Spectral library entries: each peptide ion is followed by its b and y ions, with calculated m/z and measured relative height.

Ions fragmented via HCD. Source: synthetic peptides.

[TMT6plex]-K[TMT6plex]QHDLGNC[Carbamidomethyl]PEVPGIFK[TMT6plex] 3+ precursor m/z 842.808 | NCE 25
376.28 90 y(1)
395.75 50 y(5)(2+)
426.78 30 b(3)(2+)
484.29 220 b(4)(2+)
523.34 60 y(2)
540.83 60 b(5)(2+)
558.34 30 y(8)(2+)
569.34 20 b(6)(2+)
626.36 100 b(7)(2+)
636.43 20 y(3)
693.45 40 y(4)
706.38 310 b(8)(2+)
754.91 20 b(9)(2+)
780.43 50 y(12)(2+)
790.50 829 y(5)
819.43 360 b(10)(2+)
868.96 999 b(11)(2+)
889.57 50 y(6)
906.47 20 y(14)(2+)
917.49 40 b(12)(2+)
967.57 20 b(4)
1002.54 50 b(14)(2+)
1115.67 180 y(8)
1275.70 20 y(9)
1446.76 20 y(11)

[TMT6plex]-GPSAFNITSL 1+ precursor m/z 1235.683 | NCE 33
287.19 160 b(1)
384.24 20 b(2)
471.28 200 b(3)
542.31 470 b(4)
689.38 400 b(5)
803.42 999 b(6)
916.51 539 b(7)
949.50 40 y(9)
1017.56 280 b(8)
1104.59 150 b(9)

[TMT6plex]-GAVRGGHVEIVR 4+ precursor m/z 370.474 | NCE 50
175.12 999 y(1)
274.19 219 y(2)
287.19 292 b(1)
307.20 219 b(4)(2+)
335.71 97 b(5)(2+)
358.23 609 b(2)
364.22 122 b(6)(2+)
387.27 171 y(3)
432.75 49 b(7)(2+)
457.30 219 b(3)
516.31 146 y(4)
615.38 24 y(5)
727.44 73 b(6)

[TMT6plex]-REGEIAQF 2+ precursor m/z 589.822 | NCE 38
166.09 280 y(1)
294.14 100 y(2)
351.19 999 b(4)(2+)
365.18 20 y(3)
386.27 70 b(1)
407.73 370 b(5)(2+)
443.25 619 b(6)(2+)
507.28 819 b(7)(2+)
515.31 30 b(2)
572.34 40 b(3)
701.38 390 b(4)
814.46 210 b(5)
885.50 330 b(6)
1013.56 60 b(7)

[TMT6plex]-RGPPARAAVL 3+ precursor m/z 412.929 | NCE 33
132.10 999 y(1)
193.64 375 b(1)(2+)
222.15 437 b(2)(2+)
231.17 125 y(2)
270.68 94 b(3)(2+)
319.20 31 b(4)(2+)
354.72 62 b(5)(2+)
386.27 62 b(1)
397.75 94 y(8)(2+)
426.26 531 y(9)(2+)
432.77 62 b(6)(2+)
443.29 31 b(2)
468.29 62 b(7)(2+)
503.81 343 b(8)(2+)
553.34 219 b(9)(2+)
600.38 94 y(6)
697.44 343 y(7)
794.49 281 y(8)
851.51 94 y(9)

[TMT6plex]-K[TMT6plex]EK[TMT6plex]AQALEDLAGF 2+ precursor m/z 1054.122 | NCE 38
166.09 30 y(1)
223.11 30 y(2)
587.43 70 b(1)
672.43 220 b(6)(2+)
716.47 70 b(2)
728.98 120 b(7)(2+)
793.50 140 b(8)(2+)
851.01 999 b(9)(2+)
907.55 100 b(10)(2+)
943.07 60 b(11)(2+)
971.58 30 b(12)(2+)
1073.73 20 b(3)
1144.77 20 b(4)
1272.82 30 b(5)
1343.86 10 b(6)

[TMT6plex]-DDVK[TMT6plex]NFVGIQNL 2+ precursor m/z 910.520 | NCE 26
132.10 10 y(1)
246.14 40 y(2)
345.20 110 b(1)
374.20 140 y(3)
460.22 240 b(2)
487.29 20 y(4)
544.31 40 y(5)
559.29 50 b(3)
589.33 130 b(6)(2+)
638.87 509 b(7)(2+)
643.38 50 y(6)
667.38 250 b(8)(2+)
723.92 689 b(9)(2+)
787.95 999 b(10)(2+)
790.45 20 y(7)
844.97 679 b(11)(2+)
904.49 20 y(8)
916.55 60 b(4)
1030.59 40 b(5)
1177.66 60 b(6)
1261.75 20 y(9)
1276.73 130 b(7)
1333.75 30 b(8)
1360.81 80 y(10)
1446.84 110 b(9)
1475.84 30 y(11)
1574.89 10 b(10)

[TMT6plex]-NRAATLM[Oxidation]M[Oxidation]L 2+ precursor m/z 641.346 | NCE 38
132.10 83 y(1)
279.14 281 y(2)
321.70 62 b(4)(2+)
344.21 52 b(1)
372.22 198 b(5)(2+)
426.17 83 y(3)
428.76 593 b(6)(2+)
500.31 83 b(2)
502.28 999 b(7)(2+)
571.35 52 b(3)
575.80 146 b(8)(2+)
642.39 83 b(4)
743.44 156 b(5)
856.52 281 b(6)
1003.56 73 b(7)

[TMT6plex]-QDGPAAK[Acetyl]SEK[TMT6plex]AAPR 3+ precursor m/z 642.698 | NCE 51
175.12 430 y(1)
272.17 390 y(2)
343.21 190 y(3)
358.23 470 b(1)
386.26 100 y(5)(2+)
414.25 190 y(4)
473.26 999 b(2)
530.28 749 b(3)
627.33 110 b(4)
698.37 340 b(5)
698.91 30 y(11)(2+)
727.42 100 y(12)(2+)
756.92 30 b(10)(2+)
769.40 170 b(6)
771.50 50 y(5)
939.51 60 b(7)
987.58 90 y(7)
1155.58 50 b(9)
1157.68 70 y(8)
1228.72 30 y(9)
1299.76 80 y(10)

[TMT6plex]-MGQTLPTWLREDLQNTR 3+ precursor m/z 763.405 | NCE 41
175.12 599 y(1)
276.17 140 y(2)
361.21 270 b(1)
390.21 90 y(3)
418.23 200 b(2)
516.27 40 y(8)(2+)
546.29 649 b(3)
572.81 60 y(9)(2+)
631.35 999 y(5)
647.34 869 b(4)
665.85 30 y(10)(2+)
707.40 60 b(10)(2+)
746.38 190 y(6)
760.42 509 b(5)
764.90 120 y(12)(2+)
821.44 100 y(13)(2+)
829.43 390 b(12)(2+)
871.96 60 y(14)(2+)
875.42 200 y(7)
885.97 50 b(13)(2+)
935.99 50 y(15)(2+)
950.00 60 b(14)(2+)
958.52 130 b(7)
964.50 140 y(16)(2+)
1007.02 50 b(15)(2+)
1057.55 80 b(16)(2+)